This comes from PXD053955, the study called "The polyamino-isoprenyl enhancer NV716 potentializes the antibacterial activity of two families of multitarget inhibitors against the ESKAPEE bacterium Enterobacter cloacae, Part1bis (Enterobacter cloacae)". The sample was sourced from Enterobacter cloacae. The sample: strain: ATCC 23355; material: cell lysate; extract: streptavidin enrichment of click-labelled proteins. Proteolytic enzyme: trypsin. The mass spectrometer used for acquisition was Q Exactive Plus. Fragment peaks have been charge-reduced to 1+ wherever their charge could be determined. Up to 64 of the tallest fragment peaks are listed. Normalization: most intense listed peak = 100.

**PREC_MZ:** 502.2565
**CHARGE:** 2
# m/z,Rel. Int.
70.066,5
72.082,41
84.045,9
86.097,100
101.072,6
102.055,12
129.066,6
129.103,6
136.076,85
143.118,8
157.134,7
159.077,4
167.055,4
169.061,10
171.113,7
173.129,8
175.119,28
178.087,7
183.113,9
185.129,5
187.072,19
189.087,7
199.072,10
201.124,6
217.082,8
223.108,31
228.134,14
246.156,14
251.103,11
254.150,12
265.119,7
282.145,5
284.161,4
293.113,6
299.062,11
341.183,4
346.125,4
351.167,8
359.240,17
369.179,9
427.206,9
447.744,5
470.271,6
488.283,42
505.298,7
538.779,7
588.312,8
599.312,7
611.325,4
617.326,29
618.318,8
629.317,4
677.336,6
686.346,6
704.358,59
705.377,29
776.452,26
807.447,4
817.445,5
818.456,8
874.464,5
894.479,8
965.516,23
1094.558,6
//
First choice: EGLSEELAR
Confidence in the match: confident, 99%
Other candidates: none
Matched intensity: 52%
Bonds covered: 8 of 8
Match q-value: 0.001
Precursor neutral mass: 1002.498 Da
Residues the ladder does not order: none
Matched peaks: 84.045 Imm-E-18, 86.097 Imm-L/I, 102.055 a1, 143.118 internal-GL-28, 157.134 internal-LA-28, 159.077 a2, 169.061 b2-18, 171.113 internal-GL, 173.129 internal-LS-28, 175.119 y1, 183.113 internal-LS-18, 185.129 internal-LA, 187.072 b2, 189.087 internal-SE-28, 199.072 internal-SE-18, 201.124 internal-LS, 217.082 internal-SE, 246.156 y2, 282.145 b3-18, 346.125 internal-SEE, 359.240 y3, 369.179 b4-18, 470.271 y4-18, 488.283 y4, 599.312 y5-18, 617.326 y5, 686.346 y6-18, 704.358 y6, 817.445 y7, 874.464 y8